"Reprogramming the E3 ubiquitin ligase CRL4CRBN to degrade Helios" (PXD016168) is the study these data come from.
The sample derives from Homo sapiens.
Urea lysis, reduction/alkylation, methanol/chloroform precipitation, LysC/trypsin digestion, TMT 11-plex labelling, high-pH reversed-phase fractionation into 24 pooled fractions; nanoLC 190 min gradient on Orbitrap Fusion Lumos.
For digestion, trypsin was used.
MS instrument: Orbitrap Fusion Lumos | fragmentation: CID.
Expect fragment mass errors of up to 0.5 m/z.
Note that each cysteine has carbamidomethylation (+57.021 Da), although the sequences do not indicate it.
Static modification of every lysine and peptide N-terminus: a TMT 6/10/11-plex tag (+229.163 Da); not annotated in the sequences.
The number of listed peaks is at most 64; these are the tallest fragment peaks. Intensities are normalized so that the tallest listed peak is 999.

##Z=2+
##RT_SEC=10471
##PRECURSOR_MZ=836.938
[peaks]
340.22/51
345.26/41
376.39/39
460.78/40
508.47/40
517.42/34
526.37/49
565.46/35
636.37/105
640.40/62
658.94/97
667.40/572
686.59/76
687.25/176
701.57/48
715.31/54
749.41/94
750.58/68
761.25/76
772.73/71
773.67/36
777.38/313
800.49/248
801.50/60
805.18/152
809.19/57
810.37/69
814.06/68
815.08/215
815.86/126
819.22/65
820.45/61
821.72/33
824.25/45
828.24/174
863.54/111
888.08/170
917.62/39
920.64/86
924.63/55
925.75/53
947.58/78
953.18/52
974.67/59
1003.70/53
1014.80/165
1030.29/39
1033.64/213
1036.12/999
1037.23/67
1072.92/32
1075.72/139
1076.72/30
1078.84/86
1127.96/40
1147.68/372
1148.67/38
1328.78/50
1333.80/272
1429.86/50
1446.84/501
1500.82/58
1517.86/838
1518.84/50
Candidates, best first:
* DYQLNGLNWLAH (prob. 0.99)
Chemical formula: C74[13C]4H114N19[15N]O21; Monoisotopic mass: 1671.8572 Da; Explained intensity: 39%; Backbone bonds with an ion: 10 of 11; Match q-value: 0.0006; Protein match: Chromodomain-helicase-DNA-binding protein 1 (CHD1, O14646); Residues: 483-494; Species: Homo sapiens; Precursor neutral mass: 1671.861 Da; Residues the ladder does not order: Y2-Q3
Fragment ions:
y3: 340.22
b1: 345.26
y4: 526.37
b3: 636.37
y5: 640.40
b4: 749.41
p-H2O++: 828.24
b5: 863.54
b6: 920.64
y8: 924.63
b7: 1033.64
b8: 1147.68
y11: 1328.78
b9: 1333.80
b10-NH3: 1429.86
b10: 1446.84
b11-NH3: 1500.82
b11: 1517.86
b11 isotope: 1518.84